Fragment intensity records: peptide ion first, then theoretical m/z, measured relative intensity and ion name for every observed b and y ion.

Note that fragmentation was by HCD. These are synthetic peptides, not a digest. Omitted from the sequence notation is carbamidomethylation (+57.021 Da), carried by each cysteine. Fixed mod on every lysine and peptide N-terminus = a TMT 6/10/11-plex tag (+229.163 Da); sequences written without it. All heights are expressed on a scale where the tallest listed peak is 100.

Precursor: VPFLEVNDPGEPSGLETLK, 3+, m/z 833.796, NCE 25
329.239 8 b1
376.276 33 y1
489.360 8 y2
537.324 100 y8^2
590.407 17 y3
678.882 58 y11^2
686.444 17 b4
719.450 25 y4
815.486 33 b5
889.556 17 y6
914.555 17 b6
1028.598 17 b7
1073.640 83 y8
1143.625 75 b8
1356.757 8 y11
1426.742 50 b11

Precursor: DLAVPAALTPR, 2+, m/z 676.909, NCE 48
175.119 29 y1
272.172 35 y2
345.197 100 b1
363.219 3 y7^2
458.281 46 b2
486.303 2 y4
529.318 70 b3
557.341 2 y5
628.387 47 b4
725.440 10 b5
796.477 7 b6
824.499 2 y8
867.514 3 b7
895.536 2 y9
1008.620 5 y10

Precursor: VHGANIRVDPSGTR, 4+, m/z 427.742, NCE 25
175.119 5 y1
233.652 37 b2^2
259.140 5 y5^2
262.163 25 b3^2
297.682 12 b4^2
326.533 2 b7^3
329.239 17 b1
333.188 6 y3
334.189 1 y9^3
354.703 7 b5^2
397.898 100 b9^3
411.245 1 b6^2
420.220 6 y4
430.249 1 b10^3
444.238 2 y8^2
459.260 2 b11^3
460.576 2 y13^3
466.298 9 b2
500.780 4 y9^2
517.273 78 y5
523.319 3 b3
557.802 21 y10^2
593.320 9 y11^2
596.343 9 b9^2
621.831 28 y12^2
632.300 1 y6
644.870 1 b10^2
716.897 2 b12^2
731.368 1 y7

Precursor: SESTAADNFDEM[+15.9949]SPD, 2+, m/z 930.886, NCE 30
231.098 100 y2
317.202 2 b1
318.130 28 y3
446.245 6 b2
465.165 3 y4
533.277 5 b3
634.325 10 b4
705.362 20 b5
776.399 19 b6
891.426 25 b7
1005.469 17 b8
1152.537 12 b9
1267.564 17 b10
1396.607 15 b11
1543.642 4 b12
1630.674 5 b13

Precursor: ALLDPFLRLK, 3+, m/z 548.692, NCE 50
301.207 100 b1
323.234 3 y3^2
376.276 42 y1
379.776 3 y4^2
414.291 76 b2
489.360 37 y2
501.837 25 y6^2
527.375 27 b3
642.402 82 b4
739.455 3 b5
886.524 2 b6
905.613 1 y5
1002.666 6 y6